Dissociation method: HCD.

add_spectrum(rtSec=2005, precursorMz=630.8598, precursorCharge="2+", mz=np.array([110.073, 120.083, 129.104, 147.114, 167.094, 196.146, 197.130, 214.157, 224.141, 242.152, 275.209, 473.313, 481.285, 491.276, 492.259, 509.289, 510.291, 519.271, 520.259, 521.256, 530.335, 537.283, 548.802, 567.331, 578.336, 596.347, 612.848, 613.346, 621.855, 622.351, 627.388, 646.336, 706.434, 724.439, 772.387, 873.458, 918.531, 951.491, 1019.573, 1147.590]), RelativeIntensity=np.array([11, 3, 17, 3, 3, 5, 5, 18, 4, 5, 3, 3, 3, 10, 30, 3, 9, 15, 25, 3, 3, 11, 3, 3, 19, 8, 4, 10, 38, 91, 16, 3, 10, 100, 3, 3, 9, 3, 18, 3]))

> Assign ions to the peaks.
147.114 y1 +K; 275.209 y2 +K; 473.313 y4 +PT; 530.335 y5 +G; 627.388 y6 +P; 724.439 y7 +P; 918.531 y9 +GH; 1019.573 y10 +T; 510.291 y10²⁺; 242.152 b2 +QL; 537.283 b5 +TGH; 129.104 y1-H2O; 706.434 y7-H2O; 224.141 b2-H2O; 519.271 b5-H2O; 520.259 b5-NH3; 548.802 b11-H2O²⁺; 214.157 a2; 509.289 a5; 621.855 precursor-H2O²⁺; 622.351 precursor-NH3²⁺; 578.336 PPGPTK internal; 110.073 imm H

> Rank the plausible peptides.
QLTGHPPGPTKK [0.99]

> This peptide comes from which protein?
A-type potassium channel modulatory protein KCNIP2 (KCNIP2, Q9NS61), residues 22 to 33.

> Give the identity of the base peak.
You are looking at y7 at m/z 724.439, which corresponds to the last 7 residues (PPGPTKK), charge 1+.

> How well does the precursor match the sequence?
Referenced to the computed m/z of 630.8566, the error is +5.1 ppm.

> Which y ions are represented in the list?
y1, y2, y4, y5, y6, y7, y9 and y10.